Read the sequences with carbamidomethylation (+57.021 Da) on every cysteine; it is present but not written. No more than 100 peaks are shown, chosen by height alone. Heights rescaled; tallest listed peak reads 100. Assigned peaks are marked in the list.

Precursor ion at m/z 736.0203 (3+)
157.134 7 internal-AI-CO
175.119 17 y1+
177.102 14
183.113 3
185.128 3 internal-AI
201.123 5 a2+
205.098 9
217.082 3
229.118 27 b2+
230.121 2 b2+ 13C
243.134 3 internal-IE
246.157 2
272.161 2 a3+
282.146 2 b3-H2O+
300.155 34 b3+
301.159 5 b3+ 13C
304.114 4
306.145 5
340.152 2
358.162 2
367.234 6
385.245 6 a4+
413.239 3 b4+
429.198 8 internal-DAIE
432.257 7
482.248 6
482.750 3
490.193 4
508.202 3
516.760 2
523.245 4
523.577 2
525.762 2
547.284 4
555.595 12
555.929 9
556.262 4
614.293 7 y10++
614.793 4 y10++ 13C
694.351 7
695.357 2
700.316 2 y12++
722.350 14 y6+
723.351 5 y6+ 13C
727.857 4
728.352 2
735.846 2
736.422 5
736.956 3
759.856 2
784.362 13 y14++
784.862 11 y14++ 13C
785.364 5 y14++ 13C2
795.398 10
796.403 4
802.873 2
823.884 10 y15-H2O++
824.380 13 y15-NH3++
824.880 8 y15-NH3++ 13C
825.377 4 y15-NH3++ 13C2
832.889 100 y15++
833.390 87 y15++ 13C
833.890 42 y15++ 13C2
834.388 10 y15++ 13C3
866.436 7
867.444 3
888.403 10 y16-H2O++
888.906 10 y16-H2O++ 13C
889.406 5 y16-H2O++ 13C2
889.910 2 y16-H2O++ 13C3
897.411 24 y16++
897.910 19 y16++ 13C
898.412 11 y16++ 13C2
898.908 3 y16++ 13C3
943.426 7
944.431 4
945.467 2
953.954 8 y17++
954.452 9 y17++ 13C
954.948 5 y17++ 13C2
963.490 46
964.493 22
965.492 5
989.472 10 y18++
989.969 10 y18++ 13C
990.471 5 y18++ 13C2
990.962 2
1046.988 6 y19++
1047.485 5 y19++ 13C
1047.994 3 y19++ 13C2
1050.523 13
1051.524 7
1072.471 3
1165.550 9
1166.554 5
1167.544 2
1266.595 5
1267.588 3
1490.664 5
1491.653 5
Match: LDAIEPPAGDRYADMSTIDR
Conf.: 0.99
Not ruled out: none close
Modifications: none; Formula: C93H148N26O34S; Calculated monoisotopic mass: 2205.0372 Da; Precursor error: +0.8 ppm; Intensity explained: 66%; Residues whose order the peaks leave open: P7-A8, G9-D10, R11-D14, M15-D19

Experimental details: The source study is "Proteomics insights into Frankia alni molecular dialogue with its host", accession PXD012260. Biological source: Frankia alni ACN14a. Proteomic profiling of the nitrogen-fixing actinobacterium Frankia alni ACN14a to define proteins involved in its molecular dialogue with its actinorhizal plant host. The sample: strain: ACN14a. Peptides were produced with trypsin as the protease. The peptides were measured on Q Exactive.